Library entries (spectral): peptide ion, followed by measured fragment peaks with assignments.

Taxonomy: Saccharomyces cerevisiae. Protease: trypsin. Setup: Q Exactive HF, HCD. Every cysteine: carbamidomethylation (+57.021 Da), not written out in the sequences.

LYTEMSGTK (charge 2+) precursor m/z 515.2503
110.072 312
112.113 264
120.081 111
127.087 75
129.065 63
129.103 442 y1-H2O
130.050 189
130.087 197 y1-NH3
136.076 999 Imm-Y
139.086 60
143.118 87
147.077 145
147.113 238 y1
148.061 231
155.081 73
157.097 74
157.134 446
159.076 81
167.082 55
173.092 68
173.128 77
175.120 183
183.114 92
183.149 705
185.092 81
185.128 116
187.071 73
197.128 57
199.108 103
201.124 185
203.103 77
211.144 166
215.139 261
227.102 165
229.118 179
231.097 66
238.119 256
243.134 158
244.093 79
246.157 128
248.162 85 y2
249.160 557 a2
258.111 80
261.149 65
277.155 95 b2
284.124 60
300.155 137
305.182 125 y3
335.193 82
357.177 55
369.219 68
392.213 202 y4
393.722 165
406.229 70
414.722 54
446.236 137
451.253 155
456.240 66
459.266 115
523.256 225 y5
557.268 60
562.321 243
571.368 81
574.294 205
575.282 103
590.326 196
591.329 224
602.355 128
613.338 62
616.304 117
624.335 68
634.286 60 y6-H2O
652.298 165 y6
662.368 78
669.283 201
672.338 56
673.365 107
675.408 213
689.385 174
704.321 172
735.338 85 y7-H2O
740.359 141
753.346 830 y7
759.411 66
763.330 82
768.346 172
769.363 66
786.436 331
800.431 295
801.423 266
804.446 115
818.364 571
853.453 94
881.437 87
884.966 65
898.394 139 y8-H2O
915.453 94
916.419 303
1057.525 55
1058.533 85
Match probability: 0.99

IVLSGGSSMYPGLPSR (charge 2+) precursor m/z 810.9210
110.072 127
120.081 142
127.087 75
129.102 999
130.087 111
136.076 208 Imm-Y
141.102 55
143.118 111
147.076 54
147.113 140
157.097 57
159.092 197
159.113 84
167.094 82
169.134 81
171.150 117
173.128 115
175.121 70 y1
181.098 68
183.149 170
185.092 76
185.165 331 a2
187.108 85
187.144 101
197.129 108
199.144 181
201.124 147
211.144 144
213.160 387 b2
215.139 107
228.170 796
233.149 85
240.134 74 int LSG-H2O
244.166 66
256.166 429
258.145 63 int LSG
270.145 65
282.181 87
284.162 77
298.176 84 int LPS
325.188 153
339.205 58
343.200 98
353.220 109
355.160 78
359.205 191 y3
369.213 72
395.269 55 b4-H2O
408.225 353
426.238 219
487.160 87
516.268 59
533.286 76
539.313 58
544.280 106
592.267 56
601.334 117
626.364 480 y6
661.350 108
670.392 78
705.390 57
711.333 86
725.301 293
758.363 60
759.354 54
776.367 124
784.433 81
789.429 190 y7
806.450 89
835.333 58
836.330 85
853.358 99
856.415 87
857.424 99
905.461 62
919.541 65
920.480 97
934.459 55
962.467 88
966.437 80
967.427 65
1007.500 132 y9
1025.402 61
1030.522 82
1031.522 127
1032.505 56
1046.474 58
1063.496 670
1081.467 72
1094.531 83 y10
1151.556 124 y11
1176.585 98
1194.557 60
1208.575 273 y12
1225.522 88
1277.610 68 y13-H2O
1295.605 387 y13
1364.662 216
1366.648 55
1408.687 199 y14
Match probability: 0.99

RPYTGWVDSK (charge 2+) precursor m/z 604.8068
110.072 149
120.081 62
129.102 531 y1-H2O
130.066 37
130.087 176 y1-NH3
136.076 57 Imm-Y
143.118 67
147.113 366 y1
157.109 61
159.092 74 Imm-W
167.094 29
171.113 25
173.128 30
175.119 56
179.048 33
183.149 121
185.092 36
187.144 47
198.124 29
199.107 48
201.123 33
211.144 175
215.103 29 int VD
215.140 31
216.134 122 y2-H2O
219.149 25
228.134 35
231.170 26
234.145 704 y2
244.166 26
245.129 50
246.181 60
258.109 44
260.197 75
263.139 27
298.176 41
312.192 27
328.167 62
328.224 194
329.227 276
331.162 37 y3-H2O
342.112 47
343.235 47
346.177 86 y6 2+
346.250 28
349.172 172 y3
356.163 26
358.106 47
359.110 59
361.244 58
367.193 27
374.176 28
381.187 41 b6 2+
397.246 31
398.248 63
415.254 33
416.259 102
431.268 41
441.250 61
448.242 43 y4
458.300 90
459.265 73
469.253 26
487.255 37
518.277 28 b4
543.330 26
548.746 59
561.348 26
575.291 115 b5
586.325 24
586.800 28
587.364 144
595.334 68
595.803 166 prec-H2O 2+
596.296 101 prec-NH3 2+
731.387 30
733.380 89 a6
744.346 25 b6-NH3
761.374 309 b6
764.458 25
815.415 29
832.446 266 a7
843.409 24 b7-NH3
860.441 184 b7
863.520 56
864.525 84
877.473 26
885.019 25
903.482 94
916.417 38
924.496 47
957.454 47 b8-H2O
958.443 119 b8-NH3
975.469 999 b8
1034.503 42 y9-H2O
1044.488 35 b9-H2O
1052.509 57 y9
1062.500 124 b9
1079.535 29
1080.506 65
Match probability: 0.99

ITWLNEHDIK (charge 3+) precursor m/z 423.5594
110.072 141 Imm-H
118.087 243
120.081 509
129.066 229
129.103 794 y1-H2O
130.065 238
130.087 364 y1-NH3
132.081 323
132.102 110
136.076 75
142.123 282
143.117 108
147.113 639 y1
152.107 71
153.651 47
159.092 999 Imm-W
166.086 50
169.133 61
170.060 123
175.119 66
183.114 105
183.150 143
187.087 261
187.144 573 a2
197.129 137 b2-H2O
199.181 72
200.142 113
201.124 175
211.144 120
212.104 77
215.139 221 b2
217.134 225
228.134 57
229.118 121
242.186 61 y2-H2O
245.130 73
247.130 59
253.093 153
255.150 163
258.145 54
260.140 632
260.197 490 y2
261.158 109
270.124 85
272.176 260
273.171 52
276.155 50
287.140 122
288.134 426
300.170 71
304.166 53
325.187 69
342.202 59
349.198 143
349.699 301
364.126 55 int EHD-H2O
366.178 62 int HDI
375.224 135 y3
381.151 53 int NEH
382.135 95 int EHD
389.240 57
392.196 145
434.729 76 y7 2+
451.556 49
454.227 51
479.151 49
496.178 286 int NEHD
505.280 97
512.284 231 y4
519.255 139 y8-NH3 2+
526.321 47
527.769 55 y8 2+
541.298 120
551.279 47
585.316 51
592.236 60
600.337 374
601.338 440
609.264 512
618.366 164
623.315 52 y5-H2O
635.299 62
641.328 128 y5
694.354 60
697.389 121
698.395 141
699.383 55
722.349 204
728.377 63
732.404 52
733.393 186
738.342 92 y6-NH3
755.370 646 y6
778.316 240
795.343 132
850.442 49 y7-H2O
851.425 54 y7-NH3
868.453 937 y7
885.015 52
896.396 86
Match probability: 0.99

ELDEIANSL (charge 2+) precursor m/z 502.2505
110.072 85
120.081 358
129.066 88
129.102 340
130.086 76
132.102 817 y1
136.076 861
141.066 97
141.103 94
143.118 103
147.113 124
155.082 136
156.077 97
157.061 123
157.134 83
159.092 76
166.087 68
169.097 202
173.129 385
174.088 72
175.119 68
183.113 66
183.149 86
184.072 91
185.056 104
185.128 409
185.164 88
186.087 203
186.124 184
187.108 73
187.144 268
197.129 956
199.181 66
201.124 538 y2-H2O
202.083 252
203.102 120
205.098 169
213.160 66
215.139 787 a2
217.082 118
219.134 736 y2
225.123 438 b2-H2O
229.118 117
230.077 257
243.134 193 b2
245.077 999
254.151 62
254.187 79
255.109 106 int ANS-H2O
256.093 81
270.144 117
273.120 135 int ANS
282.183 63
289.191 139
298.141 165
299.172 66 int IAN
312.156 169
314.171 70 int EIA
315.167 265 y3-H2O
316.150 155 y3-NH3
317.187 70
318.182 221
330.167 65 a3
333.177 77 y3
340.150 504 b3-H2O
341.184 175
345.145 136
346.147 268
358.161 595 b3
369.176 128
386.204 247 y4-H2O
387.186 102 y4-NH3
420.209 61
429.196 165 int DEIA
432.237 125
441.200 76
451.186 94
451.563 64
459.211 68 a4
469.194 371 b4-H2O
471.246 65 int LDEI
487.204 340 b4
499.289 72 y5-H2O
518.263 77
536.270 132
547.258 187
554.282 97
558.242 92
572.296 100 a5
582.274 133 b5-H2O
600.287 123 b5
614.607 69
660.344 238
671.325 88 b6
743.356 61 y7-H2O
751.399 78
773.432 98
789.443 112
884.992 68
907.483 73
Match probability: 0.99